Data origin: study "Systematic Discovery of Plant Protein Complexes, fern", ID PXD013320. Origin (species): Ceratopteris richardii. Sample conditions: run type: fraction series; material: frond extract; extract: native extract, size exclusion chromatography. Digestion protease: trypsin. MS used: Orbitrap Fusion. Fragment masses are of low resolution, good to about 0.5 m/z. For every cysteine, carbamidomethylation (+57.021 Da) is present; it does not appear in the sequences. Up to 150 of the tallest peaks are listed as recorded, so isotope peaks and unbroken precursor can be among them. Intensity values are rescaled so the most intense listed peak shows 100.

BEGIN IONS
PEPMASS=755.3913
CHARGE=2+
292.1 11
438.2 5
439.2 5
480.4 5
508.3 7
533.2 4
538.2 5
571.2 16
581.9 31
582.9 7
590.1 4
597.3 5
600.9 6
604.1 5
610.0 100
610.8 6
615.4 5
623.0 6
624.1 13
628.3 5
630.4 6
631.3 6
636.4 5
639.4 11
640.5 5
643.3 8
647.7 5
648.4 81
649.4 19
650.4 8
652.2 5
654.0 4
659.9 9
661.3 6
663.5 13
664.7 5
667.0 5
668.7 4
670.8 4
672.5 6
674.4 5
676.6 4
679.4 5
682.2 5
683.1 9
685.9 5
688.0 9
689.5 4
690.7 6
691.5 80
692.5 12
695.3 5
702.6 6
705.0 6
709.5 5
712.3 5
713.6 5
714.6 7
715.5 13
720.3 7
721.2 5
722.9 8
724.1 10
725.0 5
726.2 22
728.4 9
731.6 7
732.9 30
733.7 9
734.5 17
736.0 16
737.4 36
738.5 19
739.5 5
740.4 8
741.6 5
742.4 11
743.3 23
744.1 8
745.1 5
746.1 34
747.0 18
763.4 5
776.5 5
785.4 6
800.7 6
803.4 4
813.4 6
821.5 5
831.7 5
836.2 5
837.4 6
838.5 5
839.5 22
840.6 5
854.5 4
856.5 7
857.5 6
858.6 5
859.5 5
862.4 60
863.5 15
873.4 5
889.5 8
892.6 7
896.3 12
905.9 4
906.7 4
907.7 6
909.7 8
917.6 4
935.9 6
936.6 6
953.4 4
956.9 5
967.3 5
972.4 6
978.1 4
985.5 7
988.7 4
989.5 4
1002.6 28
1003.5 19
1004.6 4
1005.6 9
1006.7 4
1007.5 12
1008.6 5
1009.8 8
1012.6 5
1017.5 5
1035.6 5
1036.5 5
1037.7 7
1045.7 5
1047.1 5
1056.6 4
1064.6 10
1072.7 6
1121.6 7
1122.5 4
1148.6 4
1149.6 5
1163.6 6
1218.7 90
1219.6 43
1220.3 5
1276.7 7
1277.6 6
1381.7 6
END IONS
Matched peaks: y4 438.2, y6 648.4, y7 763.4, y9 1007.5, y10 1064.6, y11 1121.6, y12 1218.7, y12++ 610.0, y13 1381.7, y13++ 691.5, b2 292.1, b8 862.4, b10 1072.7, b12 1276.7, p-H2O++ 746.1, y6 isotope 649.4, b8 isotope 863.5, y9 isotope 1008.6, y11 isotope 1122.5, y12 isotope 1219.6, b12 isotope 1277.6
ID: KYPGGPFDPLGFSK
ID confidence: 99%
Mods: none
Molecular formula: C73H104N16O19
Theoretical neutral mass: 1508.7664 Da
Cleavages seen: 9 of 13
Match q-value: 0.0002
From protein: Chlorophyll a-b binding protein, chloroplastic (KP509_07G087800, A0A8T2UIZ2)
Position in protein: 169-182
Protein's organism: Ceratopteris richardii